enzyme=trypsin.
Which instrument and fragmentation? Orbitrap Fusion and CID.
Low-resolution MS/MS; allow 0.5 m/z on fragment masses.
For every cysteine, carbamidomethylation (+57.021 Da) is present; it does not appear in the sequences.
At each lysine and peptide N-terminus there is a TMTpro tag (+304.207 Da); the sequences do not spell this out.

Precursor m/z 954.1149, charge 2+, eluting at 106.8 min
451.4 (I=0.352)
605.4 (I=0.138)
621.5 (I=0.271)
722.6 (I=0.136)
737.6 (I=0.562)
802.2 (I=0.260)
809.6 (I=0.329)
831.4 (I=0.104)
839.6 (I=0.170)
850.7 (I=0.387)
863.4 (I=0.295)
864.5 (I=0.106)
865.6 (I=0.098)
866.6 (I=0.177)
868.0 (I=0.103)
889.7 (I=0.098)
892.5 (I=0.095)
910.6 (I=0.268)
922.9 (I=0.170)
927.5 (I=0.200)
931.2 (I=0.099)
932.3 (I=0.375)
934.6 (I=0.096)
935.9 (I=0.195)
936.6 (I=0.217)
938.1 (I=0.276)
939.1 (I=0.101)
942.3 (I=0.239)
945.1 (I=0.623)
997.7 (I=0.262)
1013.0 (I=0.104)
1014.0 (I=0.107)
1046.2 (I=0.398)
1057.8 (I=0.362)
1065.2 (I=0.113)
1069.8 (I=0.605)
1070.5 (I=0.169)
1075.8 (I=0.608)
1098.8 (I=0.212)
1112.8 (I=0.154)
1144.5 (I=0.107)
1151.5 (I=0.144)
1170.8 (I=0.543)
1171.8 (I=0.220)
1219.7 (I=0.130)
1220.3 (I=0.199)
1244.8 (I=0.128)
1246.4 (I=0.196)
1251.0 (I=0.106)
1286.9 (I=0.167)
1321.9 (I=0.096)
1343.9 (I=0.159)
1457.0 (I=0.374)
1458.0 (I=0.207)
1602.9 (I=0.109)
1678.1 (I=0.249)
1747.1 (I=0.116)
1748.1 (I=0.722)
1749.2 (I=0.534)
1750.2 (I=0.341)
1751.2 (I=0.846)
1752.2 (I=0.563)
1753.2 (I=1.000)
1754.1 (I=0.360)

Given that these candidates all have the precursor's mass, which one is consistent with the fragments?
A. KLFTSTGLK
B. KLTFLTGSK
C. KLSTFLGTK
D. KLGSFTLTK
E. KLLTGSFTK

The answer is A.

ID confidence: 0.99
Assigned peaks: y1 451.4, y3 621.5, y4 722.6, b1 737.6, y5 809.6, b2 850.7, y6 910.6, p-H2O++ 945.1, b3 997.7, y7 1057.8, b4 1098.8, y8 1170.8, y8 13C 1171.8, b6 1286.9, b7 1343.9, b8 1457.0, b8 13C 1458.0